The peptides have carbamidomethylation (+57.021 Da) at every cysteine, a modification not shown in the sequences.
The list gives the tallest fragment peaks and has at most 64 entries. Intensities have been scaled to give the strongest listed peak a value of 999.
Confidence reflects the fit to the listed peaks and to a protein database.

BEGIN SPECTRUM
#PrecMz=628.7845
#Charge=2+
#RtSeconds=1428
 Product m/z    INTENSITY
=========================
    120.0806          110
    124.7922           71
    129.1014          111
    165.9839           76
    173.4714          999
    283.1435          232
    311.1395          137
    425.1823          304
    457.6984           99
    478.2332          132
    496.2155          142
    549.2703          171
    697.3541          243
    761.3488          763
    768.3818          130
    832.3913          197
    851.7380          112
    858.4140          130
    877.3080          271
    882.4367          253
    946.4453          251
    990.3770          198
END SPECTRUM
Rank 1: FYNAPDAPSM[Oxidation]K
Match confidence: 99%
Alternative assignments: none
Modified residues: oxidation on M10
Mass error: +0.1 ppm
Intensity explained: 54%
From protein: Alpha-aminoadipate reductase (lys1, B6JWU4)
Precursor neutral mass: 1255.554 Da
Labelled peaks: 761.3488 y7, 425.1823 b3, 882.4367 y9-CH4SO, 697.3541 y7-CH4SO, 283.1435 a2, 832.3913 y8, 549.2703 y5, 496.2155 b4, 311.1395 b2, 478.2332 y4, 129.1014 y1-H2O, 120.0806 immonium F

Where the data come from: The sample was sourced from Schizosaccharomyces japonicus. Experimental condition: material: vegetative cells; genotype: parental strain (untagged); treatment: no bait (parental control); extract: streptavidin enrichment of biotinylated proteins. Proteins were digested with trypsin. Instrument = Orbitrap Fusion; fragmentation = HCD.